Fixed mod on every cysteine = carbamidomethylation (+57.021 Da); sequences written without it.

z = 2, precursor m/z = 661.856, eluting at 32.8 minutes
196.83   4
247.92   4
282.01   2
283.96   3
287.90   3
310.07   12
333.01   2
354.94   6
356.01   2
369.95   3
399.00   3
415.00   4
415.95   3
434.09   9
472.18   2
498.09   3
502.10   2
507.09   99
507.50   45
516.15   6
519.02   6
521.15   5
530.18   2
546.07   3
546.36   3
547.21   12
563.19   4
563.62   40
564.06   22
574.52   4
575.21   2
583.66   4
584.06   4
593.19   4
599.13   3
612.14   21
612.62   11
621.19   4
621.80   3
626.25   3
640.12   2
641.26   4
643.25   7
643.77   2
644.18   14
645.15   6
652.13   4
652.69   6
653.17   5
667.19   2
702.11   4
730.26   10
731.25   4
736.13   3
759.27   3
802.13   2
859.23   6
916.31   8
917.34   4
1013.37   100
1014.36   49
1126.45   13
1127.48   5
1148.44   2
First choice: VPLPGEAPQTSAR (near certain)
Monoisotopic mass: 1321.6990 Da | Share of listed intensity explained: 62% | Cleavages seen: 9 of 12 | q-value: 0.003 | Residues whose order the peaks leave open: A7-Q9, S11-A12
Annotated peaks: a3 = 282.01; b3 = 310.07; y3 = 333.01; y4 = 434.09; y10++ = 507.09; y11++ = 563.62; b6-H2O = 575.21; b6 = 593.19; y12++ = 612.14; y6-H2O = 641.26; precursor-H2O++ = 652.69; y7 = 730.26; y7 13C = 731.25; y8 = 859.23; y9 = 916.31; y9 13C = 917.34; y10 = 1013.37; y10 13C = 1014.36; y11 = 1126.45; y11 13C = 1127.48; b12 = 1148.44

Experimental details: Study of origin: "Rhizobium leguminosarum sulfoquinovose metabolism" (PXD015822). Source organism: Rhizobium cf. leguminosarum. Conditions of this sample: material: whole cell lysate; treatment: sulfoquinovose. The protease used was trypsin. Instrument = LTQ Orbitrap Elite; fragmentation = CID. Expect fragment mass errors of up to 0.5 m/z.